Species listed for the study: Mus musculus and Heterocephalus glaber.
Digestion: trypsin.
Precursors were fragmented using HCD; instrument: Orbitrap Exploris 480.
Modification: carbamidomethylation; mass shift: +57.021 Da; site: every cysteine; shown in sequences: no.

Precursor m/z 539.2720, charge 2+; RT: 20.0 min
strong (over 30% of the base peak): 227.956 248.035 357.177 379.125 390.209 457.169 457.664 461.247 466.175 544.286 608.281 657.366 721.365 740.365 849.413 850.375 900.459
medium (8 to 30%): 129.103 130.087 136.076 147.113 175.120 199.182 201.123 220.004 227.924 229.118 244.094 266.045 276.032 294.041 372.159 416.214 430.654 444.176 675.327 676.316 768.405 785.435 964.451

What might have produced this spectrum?
- LDQLM[Oxidation]AGSAR (0.99)

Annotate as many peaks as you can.
461.247 (y5), 608.281 (y6), 544.286 (y6-CH4SO), 657.366 (y7-CH4SO), 721.365 (y7), 390.209 (y4), 357.177 (b3), 900.459 (y9-CH4SO), 964.451 (y9), 416.214 (y8-H2O++), 229.118 (b2), 201.123 (a2), 175.120 (y1)

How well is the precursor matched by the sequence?
The expected m/z is 539.2715, making the error +0.9 ppm.

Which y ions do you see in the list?
y1, y4, y5, y6, y7 and y9.

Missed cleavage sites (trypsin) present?
There are none.